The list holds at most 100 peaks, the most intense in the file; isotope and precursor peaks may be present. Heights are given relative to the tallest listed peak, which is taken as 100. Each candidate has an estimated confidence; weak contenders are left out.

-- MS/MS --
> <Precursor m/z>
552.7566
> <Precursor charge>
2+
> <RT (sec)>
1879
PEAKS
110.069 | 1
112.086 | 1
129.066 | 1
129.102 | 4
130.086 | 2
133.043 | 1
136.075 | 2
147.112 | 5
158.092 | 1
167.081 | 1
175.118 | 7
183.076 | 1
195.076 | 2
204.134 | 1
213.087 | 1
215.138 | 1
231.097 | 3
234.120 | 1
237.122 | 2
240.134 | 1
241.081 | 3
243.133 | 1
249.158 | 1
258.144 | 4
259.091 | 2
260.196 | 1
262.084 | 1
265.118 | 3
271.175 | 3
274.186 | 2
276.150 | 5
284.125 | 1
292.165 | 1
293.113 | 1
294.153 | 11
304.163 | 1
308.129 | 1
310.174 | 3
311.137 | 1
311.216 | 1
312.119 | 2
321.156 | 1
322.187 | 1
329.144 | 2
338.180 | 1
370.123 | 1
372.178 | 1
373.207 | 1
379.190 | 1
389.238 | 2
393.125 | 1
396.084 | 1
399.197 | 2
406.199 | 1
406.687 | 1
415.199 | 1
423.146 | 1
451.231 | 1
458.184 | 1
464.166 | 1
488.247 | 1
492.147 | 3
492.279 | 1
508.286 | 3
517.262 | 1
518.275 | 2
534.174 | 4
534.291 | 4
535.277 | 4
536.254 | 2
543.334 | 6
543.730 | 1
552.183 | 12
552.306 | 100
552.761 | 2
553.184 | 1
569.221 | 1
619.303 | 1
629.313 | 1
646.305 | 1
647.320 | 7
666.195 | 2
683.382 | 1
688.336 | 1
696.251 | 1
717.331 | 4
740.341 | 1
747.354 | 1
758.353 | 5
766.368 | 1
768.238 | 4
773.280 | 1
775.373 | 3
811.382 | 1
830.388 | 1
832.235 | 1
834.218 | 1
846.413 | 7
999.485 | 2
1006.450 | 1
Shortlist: {"EEAQEEIEK": "99%"}
Calculated monoisotopic mass: 1103.4982 Da
Backbone bonds with an ion: 7 of 8
Source protein: V-type proton ATPase subunit G (g.14382, A0A1B6G5S6)
Position in protein: 59-67
Observed mass: 1103.499 Da
Stretches of unproven order: none
Peak annotations:
y5 647.320
y7 846.413
y2 276.150
y6-NH3 758.353
y1 147.112
y2-H2O 258.144
y1-H2O 129.102
a2 231.097
b2-H2O 241.081
y6 775.373
y4 518.275
y3 389.238
b2 259.091
EAQ internal 329.144
y1-NH3 130.086
b3-H2O 312.119
y5-H2O 629.313
y6-H2O++ 379.190
b5-H2O 569.221
b4 458.184
y7-NH3++ 415.199

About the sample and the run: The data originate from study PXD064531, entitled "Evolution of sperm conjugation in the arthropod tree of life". Enzymatic digestion was performed using trypsin. Data acquired on Orbitrap Fusion Lumos.